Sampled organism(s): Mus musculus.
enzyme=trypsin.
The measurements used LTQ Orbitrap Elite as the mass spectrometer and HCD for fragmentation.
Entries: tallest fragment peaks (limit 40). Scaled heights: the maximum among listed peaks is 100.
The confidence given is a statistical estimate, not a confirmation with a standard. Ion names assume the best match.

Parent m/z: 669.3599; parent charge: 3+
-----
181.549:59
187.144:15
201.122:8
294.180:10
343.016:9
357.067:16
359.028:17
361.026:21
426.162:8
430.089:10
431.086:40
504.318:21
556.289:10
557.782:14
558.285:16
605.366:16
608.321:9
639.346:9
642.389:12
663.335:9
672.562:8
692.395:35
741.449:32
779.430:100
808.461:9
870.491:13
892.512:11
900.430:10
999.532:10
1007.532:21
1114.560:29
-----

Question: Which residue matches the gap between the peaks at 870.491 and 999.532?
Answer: gap=129.041; residue=glutamate (E); residue mass=129.043

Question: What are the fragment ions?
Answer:
187.144: a2
201.122: int LS
294.180: y2
504.318: y4
557.782: b10(2+)
558.285: b10(2+)+i
605.366: y5
692.395: y6
741.449: b7
779.430: y7
870.491: b8
892.512: y8
999.532: b9
1007.532: y9
1114.560: b10

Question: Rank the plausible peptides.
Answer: {"TIKDIAVEEDLSSTPLFK": "99%"}

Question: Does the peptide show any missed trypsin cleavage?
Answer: 1 missed, following K3.

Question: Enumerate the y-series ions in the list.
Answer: y2, y4, y5, y6, y7, y8 and y9.